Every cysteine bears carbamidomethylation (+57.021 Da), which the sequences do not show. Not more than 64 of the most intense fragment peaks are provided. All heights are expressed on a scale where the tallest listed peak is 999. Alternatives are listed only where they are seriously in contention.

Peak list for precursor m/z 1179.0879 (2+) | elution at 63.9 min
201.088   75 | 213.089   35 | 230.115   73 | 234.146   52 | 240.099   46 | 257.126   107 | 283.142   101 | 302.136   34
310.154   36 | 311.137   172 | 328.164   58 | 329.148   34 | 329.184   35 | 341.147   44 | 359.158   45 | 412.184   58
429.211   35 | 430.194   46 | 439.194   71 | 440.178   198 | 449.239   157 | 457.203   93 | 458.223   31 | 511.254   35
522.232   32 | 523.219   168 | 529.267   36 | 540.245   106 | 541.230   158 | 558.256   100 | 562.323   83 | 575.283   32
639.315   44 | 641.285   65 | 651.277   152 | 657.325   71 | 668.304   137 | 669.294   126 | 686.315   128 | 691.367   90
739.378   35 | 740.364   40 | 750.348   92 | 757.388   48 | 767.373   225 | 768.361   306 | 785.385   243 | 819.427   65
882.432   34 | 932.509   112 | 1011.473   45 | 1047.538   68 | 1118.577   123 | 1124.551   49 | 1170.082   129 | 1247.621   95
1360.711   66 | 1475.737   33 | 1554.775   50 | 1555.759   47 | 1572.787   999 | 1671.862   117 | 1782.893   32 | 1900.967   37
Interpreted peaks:
- internal AE, 201.088
- internal PD, 213.089
- internal TQ, 230.115
- y2, 234.146
- b3-NH3, 240.099
- b3, 257.126
- internal AET, 302.136
- b4-H2O, 310.154
- b4-NH3, 311.137
- b4, 328.164
- internal GAAE, 329.148
- internal TQV, 329.184
- internal ETQ-H2O, 341.147
- internal ETQ, 359.158
- a5, 429.211
- internal AETQ, 430.194
- b5-H2O, 439.194
- b5-NH3, 440.178
- y4, 449.239
- b5, 457.203
- b6-H2O, 540.245
- b6-NH3, 541.230
- b6, 558.256
- y5, 562.323
- internal PDLEAD, 641.285
- b7-H2O, 668.304
- b7-NH3, 669.294
- b7, 686.315
- y6, 691.367
- a8, 757.388
- b8-H2O, 767.373
- b8-NH3, 768.361
- b8, 785.385
- y7, 819.427
- b9, 882.432
- y8, 932.509
- y9, 1047.538
- y10, 1118.577
- precursor-H2O 2+, 1170.082
- y11, 1247.621
- y12, 1360.711
- y13, 1475.737
- y14-H2O, 1554.775
- y14-NH3, 1555.759
- y14, 1572.787
- y15, 1671.862
- y16-NH3, 1782.893
- y17, 1900.967
Possible identities:
1) QGAAETQVPDLEADLQELSQSK (very strong)
Mods: none; Molecular formula: C98H161N27O40; Monoisotopic mass: 2356.1394 Da; Error: +9.3 ppm; Matched intensity: 84%; Backbone bonds with an ion: 17 of 21; Source protein: X antigen family member 3 (XAGE3, Q8WTP9); Neutral mass: 2356.161 Da

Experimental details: Sample origin: Homo sapiens. The spectra were recorded with HCD fragmentation.